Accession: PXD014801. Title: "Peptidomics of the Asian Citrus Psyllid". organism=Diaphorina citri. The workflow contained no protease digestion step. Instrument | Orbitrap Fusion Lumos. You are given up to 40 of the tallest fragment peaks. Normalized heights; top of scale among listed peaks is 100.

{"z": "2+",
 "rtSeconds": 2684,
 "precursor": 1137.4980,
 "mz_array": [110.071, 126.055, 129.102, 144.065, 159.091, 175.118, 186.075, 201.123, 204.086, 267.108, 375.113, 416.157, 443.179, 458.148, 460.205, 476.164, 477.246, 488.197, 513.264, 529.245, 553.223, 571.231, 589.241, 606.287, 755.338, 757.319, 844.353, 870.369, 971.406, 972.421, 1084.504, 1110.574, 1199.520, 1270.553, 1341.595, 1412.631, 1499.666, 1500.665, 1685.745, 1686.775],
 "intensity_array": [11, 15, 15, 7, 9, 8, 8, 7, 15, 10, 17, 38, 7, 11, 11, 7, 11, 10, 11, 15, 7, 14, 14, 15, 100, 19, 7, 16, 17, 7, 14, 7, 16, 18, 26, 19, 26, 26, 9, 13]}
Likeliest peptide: GSDDLTWSAAADLTDPELHEM
P(correct): 99%
Modified residues: none
Chemical formula: C96H144N24O38S
Calculated mass: 2272.9794 Da
Precursor error: +0.9 ppm
Explained intensity: 78%
Bond coverage: 14 of 20
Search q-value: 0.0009
Observed mass: 2272.981 Da
Residues whose order the peaks leave open: G1-D4, P16-E17, H19-M21
Annotation:
- 416.157: y3
- 529.245: y4
- 755.338: y6
- 870.369: y7
- 971.406: y8
- 1084.504: y9
- 1199.520: y10
- 1270.553: y11
- 1341.595: y12
- 1412.631: y13
- 1499.666: y14
- 1685.745: y15
- 375.113: b4
- 488.197: b5
- 589.241: b6
- 571.231: b6-H2O
- 757.319: b7-H2O
- 844.353: b8-H2O
- 460.205: a5
- 267.108: internal HE
- 443.179: internal TDPE
- 477.246: internal PELH
- 606.287: internal PELHE
- 110.071: imm H
- 159.091: imm W
- 1500.665: y14 iso1